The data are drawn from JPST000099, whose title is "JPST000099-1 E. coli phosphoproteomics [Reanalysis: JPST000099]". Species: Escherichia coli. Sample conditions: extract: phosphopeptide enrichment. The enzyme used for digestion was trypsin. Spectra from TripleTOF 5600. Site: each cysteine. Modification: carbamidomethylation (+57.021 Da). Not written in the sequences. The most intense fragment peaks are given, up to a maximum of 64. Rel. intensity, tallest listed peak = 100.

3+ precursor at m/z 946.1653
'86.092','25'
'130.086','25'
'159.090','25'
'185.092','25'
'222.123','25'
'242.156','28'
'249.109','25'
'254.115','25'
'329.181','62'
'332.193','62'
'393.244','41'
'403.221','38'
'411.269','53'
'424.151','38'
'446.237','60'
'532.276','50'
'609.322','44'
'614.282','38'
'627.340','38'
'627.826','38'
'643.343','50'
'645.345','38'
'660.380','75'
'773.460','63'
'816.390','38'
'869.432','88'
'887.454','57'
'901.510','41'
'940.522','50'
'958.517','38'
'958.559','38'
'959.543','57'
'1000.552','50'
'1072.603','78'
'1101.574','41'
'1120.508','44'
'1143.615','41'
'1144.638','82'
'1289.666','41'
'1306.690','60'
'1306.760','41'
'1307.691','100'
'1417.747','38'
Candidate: LTTLQDNTITTSLQYANGQITLNGQK 0.90
Modifications: none
Elemental formula: C121H202N34O44
Theoretical neutral mass: 2835.4614 Da
Error: +4.5 ppm
Matched intensity: 44%
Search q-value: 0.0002
Stretches of unproven order: L1-T8, I9-T10, T11-S12, L13-Q14, A16-N17, T21-L22, G24-K26
Peaks accounted for: y1-NH3 at 130.086, internal-NTI at 329.181, y3 at 332.193, internal-ITTS at 403.221, y4 at 446.237, y6-NH3 at 643.343, y6 at 660.380, y7 at 773.460, b8-H2O at 869.432, b8 at 887.454, y8 at 901.510, y9-H2O at 940.522, y9 at 958.517, b10 at 1101.574, y11 at 1143.615, b12 at 1289.666, y12 at 1306.690